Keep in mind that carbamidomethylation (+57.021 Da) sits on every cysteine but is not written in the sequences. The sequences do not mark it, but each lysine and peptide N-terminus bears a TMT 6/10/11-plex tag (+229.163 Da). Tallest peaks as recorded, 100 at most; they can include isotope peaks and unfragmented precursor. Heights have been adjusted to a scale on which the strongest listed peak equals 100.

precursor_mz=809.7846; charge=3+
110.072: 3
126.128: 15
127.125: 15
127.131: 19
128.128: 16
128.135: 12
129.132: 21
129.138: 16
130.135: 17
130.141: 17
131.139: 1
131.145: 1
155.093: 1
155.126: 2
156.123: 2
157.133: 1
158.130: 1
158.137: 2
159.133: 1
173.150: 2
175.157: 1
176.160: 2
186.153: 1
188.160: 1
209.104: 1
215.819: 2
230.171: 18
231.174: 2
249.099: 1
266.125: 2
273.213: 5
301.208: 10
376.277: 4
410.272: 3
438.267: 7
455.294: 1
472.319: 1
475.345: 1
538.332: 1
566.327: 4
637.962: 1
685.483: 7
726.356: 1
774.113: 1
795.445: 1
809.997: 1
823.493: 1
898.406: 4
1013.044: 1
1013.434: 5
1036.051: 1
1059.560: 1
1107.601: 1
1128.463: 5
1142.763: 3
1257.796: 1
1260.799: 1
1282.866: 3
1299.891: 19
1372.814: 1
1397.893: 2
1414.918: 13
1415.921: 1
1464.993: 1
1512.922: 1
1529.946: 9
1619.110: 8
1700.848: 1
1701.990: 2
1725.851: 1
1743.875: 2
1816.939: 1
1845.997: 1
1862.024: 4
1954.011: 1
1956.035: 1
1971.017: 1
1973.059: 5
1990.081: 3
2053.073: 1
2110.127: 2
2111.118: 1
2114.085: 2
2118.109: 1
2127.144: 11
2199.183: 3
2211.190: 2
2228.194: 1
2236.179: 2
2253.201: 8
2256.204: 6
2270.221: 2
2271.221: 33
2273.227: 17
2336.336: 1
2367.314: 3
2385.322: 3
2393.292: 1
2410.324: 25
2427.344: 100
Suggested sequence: AHQCGDDDKTRPLVK, probability 99%
Mods: only the fixed ones | Elemental formula: C95[13C]12H178N27[15N]3O31S | Mass error: +0.5 ppm | Backbone bonds with an ion: 10 of 14 | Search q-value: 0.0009 | From protein: Telomerase RNA component interacting RNase (TRIR, Q9BQ61) | Residues: 162-176 | Organism: Homo sapiens | Observed mass: 2426.332 Da | Order taken from the database: G5-D6, K9-R11, P12-L13
Peak assignments: 376.277 -> y1 +K | 475.345 -> y2 +V | 685.483 -> y4 +PL | 1299.891 -> y7 +KTR | 1414.918 -> y8 +D | 1529.946 -> y9 +D | 1701.990 -> y11 +GD | 1862.024 -> y12 +C | 1990.081 -> y13 +Q | 2127.144 -> y14 +H | 301.208 -> b1 +A | 438.267 -> b2 +H | 566.327 -> b3 +Q | 726.356 -> b4 +C | 898.406 -> b6 +GD | 1013.434 -> b7 +D | 1128.463 -> b8 +D | 1282.866 -> y7-NH3 | 1397.893 -> y8-NH3 | 1512.922 -> y9-NH3 | 1973.059 -> y13-NH3 | 2110.127 -> y14-NH3 | 1725.851 -> b11-NH3 | 273.213 -> a1 | 410.272 -> a2 | 538.332 -> a3 | 2427.344 -> prec | 110.072 -> imm(H) | 230.171 -> whole tag | 126.128 -> reporter ion | 127.125 -> reporter ion | 127.131 -> reporter ion | 128.128 -> reporter ion | 128.135 -> reporter ion | 129.132 -> reporter ion | 129.138 -> reporter ion | 130.135 -> reporter ion | 130.141 -> reporter ion | 131.139 -> reporter ion | 131.145 -> reporter ion | 231.174 -> whole tag isotope | 1415.921 -> y8 isotope | 2111.118 -> y14-NH3 isotope

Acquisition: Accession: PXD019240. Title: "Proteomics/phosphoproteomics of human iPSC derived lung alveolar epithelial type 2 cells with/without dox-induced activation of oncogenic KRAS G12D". This sample is of Homo sapiens origin. The peptides come from proteins digested with trypsin. Instrument: Q Exactive HF-X. Note that fragments of known charge are reported as if singly charged.